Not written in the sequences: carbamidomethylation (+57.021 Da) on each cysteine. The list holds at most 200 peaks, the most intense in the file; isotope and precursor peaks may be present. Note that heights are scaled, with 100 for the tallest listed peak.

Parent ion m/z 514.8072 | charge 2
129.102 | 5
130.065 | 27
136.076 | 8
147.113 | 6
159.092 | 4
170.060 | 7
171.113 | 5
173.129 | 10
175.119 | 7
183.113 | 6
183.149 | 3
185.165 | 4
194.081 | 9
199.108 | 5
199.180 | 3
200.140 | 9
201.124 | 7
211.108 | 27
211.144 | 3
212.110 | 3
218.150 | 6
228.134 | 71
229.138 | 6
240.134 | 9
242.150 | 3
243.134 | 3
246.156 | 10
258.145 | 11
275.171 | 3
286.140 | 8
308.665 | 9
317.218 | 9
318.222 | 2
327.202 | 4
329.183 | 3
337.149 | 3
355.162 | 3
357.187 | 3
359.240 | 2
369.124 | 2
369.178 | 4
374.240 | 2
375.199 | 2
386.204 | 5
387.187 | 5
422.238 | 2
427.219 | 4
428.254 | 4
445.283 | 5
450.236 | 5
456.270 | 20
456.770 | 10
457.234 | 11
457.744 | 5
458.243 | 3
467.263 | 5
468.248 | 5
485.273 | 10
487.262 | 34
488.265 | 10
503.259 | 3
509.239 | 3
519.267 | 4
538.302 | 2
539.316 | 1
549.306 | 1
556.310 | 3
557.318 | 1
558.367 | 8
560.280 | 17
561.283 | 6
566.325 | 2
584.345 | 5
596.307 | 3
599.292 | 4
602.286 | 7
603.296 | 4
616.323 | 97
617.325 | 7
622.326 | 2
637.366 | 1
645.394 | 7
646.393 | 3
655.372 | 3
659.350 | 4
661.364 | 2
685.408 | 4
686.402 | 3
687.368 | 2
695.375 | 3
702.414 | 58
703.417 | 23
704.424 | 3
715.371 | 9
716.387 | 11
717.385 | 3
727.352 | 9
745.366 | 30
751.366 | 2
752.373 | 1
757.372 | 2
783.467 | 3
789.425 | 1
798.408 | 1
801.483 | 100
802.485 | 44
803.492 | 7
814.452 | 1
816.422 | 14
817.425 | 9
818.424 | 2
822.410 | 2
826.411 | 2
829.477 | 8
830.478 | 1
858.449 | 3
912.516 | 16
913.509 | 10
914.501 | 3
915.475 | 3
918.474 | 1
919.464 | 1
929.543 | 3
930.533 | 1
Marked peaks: 129.102 = y1-H2O; 147.113 = y1; 171.113 = VA internal; 200.140 = a2; 201.124 = y2-NH3; 211.108 = b2-NH3; 212.110 = b2-NH3 13C; 218.150 = y2; 228.134 = b2; 229.138 = b2 13C; 240.134 = GSL-H2O internal; 242.150 = LQ internal; 258.145 = GSL internal; 317.218 = y3; 318.222 = y3 13C; 327.202 = b3; 329.183 = SLQ internal; 386.204 = GSLQ internal; 428.254 = y4-NH3; 456.270 = y9-H2O 2+; 456.770 = y9-H2O 2+ 13C; 558.367 = y5; 566.325 = b6-H2O; 584.345 = b6; 645.394 = y6; 646.393 = y6 13C; 695.375 = b7-NH3; 702.414 = y7; 703.417 = y7 13C; 704.424 = y7 13C2; 783.467 = y8-H2O; 801.483 = y8; 802.485 = y8 13C; 803.492 = y8 13C2; 912.516 = y9-NH3; 929.543 = y9
Best candidate: VQVGSLQVAK
Estimated confidence: high
PTMs: none
Precursor mass error: -2.7 ppm
Bond coverage: 9 of 9
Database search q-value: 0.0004
Neutral mass: 1027.600 Da
Residues the ladder does not order: none

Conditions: Digested with trypsin. Acquisition: HCD on Q Exactive.